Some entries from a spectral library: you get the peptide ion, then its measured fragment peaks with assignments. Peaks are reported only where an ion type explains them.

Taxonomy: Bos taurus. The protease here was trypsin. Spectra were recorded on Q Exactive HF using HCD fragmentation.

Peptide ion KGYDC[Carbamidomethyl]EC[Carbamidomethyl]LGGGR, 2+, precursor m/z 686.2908
    136.08	15 <Imm-Y>
    169.10	11 <b2-NH3>
    175.12	39 <y1>
    186.12	9 <b2>
    346.18	17 <y4>
    459.27	13 <y5>
    464.21	19 <b4>
    619.30	19 <y6>
    677.78	21 <precursor-NH3 2+>
    748.35	13 <y7>
    908.37	58 <y8>
    1023.39	39 <y9>
    1186.46	25 <y10>
    1243.48	100 <y11>
Posterior probability: 99%

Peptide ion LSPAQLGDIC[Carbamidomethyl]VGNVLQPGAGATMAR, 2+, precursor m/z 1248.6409
    169.10	6 <internal-PA>
    175.12	11 <y1>
    297.16	26 <internal-PAQ>
    410.24	8 <internal-PAQL>
    497.27	9 <b5>
    606.30	7 <y6>
    782.41	7 <b8>
    814.39	7 <y9-NH3>
    831.41	100 <y9>
    895.48	5 <b9>
    959.47	25 <y10>
    1072.56	20 <y11>
    1171.62	6 <y12>
    1342.69	33 <y14>
    1441.75	13 <y15>
    1601.78	31 <y16>
    1829.90	6 <y18>
    1886.92	23 <y19>
    2000.00	8 <y20>
Posterior probability: 99%

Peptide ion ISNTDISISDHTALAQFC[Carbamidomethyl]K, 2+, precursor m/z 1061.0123
    110.07	100 <Imm-H>
    147.11	25 <y1>
    307.14	57 <y2>
    418.16	32 <internal-SNTD>
    454.21	50 <y3>
    531.24	79 <b5>
    653.31	40 <y5>
    1052.01	81 <precursor-H2O 2+>
    1075.52	26 <y9>
    1190.57	28 <y10>
    1277.59	97 <y11>
    1390.67	36 <y12>
    1459.69	33 <y13-H2O>
    1477.72	83 <y13>
Posterior probability: 99%

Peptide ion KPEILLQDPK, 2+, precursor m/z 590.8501
    129.10	19 <y1-H2O>
    147.11	19 <y1>
    199.11	5 <internal-PE-CO>
    209.13	5 <b2-NH3>
    226.15	22 <b2>
    227.10	12 <internal-PE>
    244.17	100 <y2>
    337.19	5 <b3-H2O>
    340.19	12 <internal-PEI>
    355.20	4 <b3>
    453.27	8 <internal-PEIL>
    468.28	5 <b4>
    487.25	4 <y4>
    526.80	5 <y9 2+>
    566.35	5 <internal-PEILL>
    581.37	9 <b5>
    600.33	6 <y5>
    694.44	7 <b6>
    713.41	8 <y6>
    826.50	7 <y7>
    919.52	6 <b8-H2O>
    920.51	9 <b8-NH3>
    937.53	39 <b8>
    955.55	9 <y8>
    1052.60	21 <y9>
Posterior probability: 99%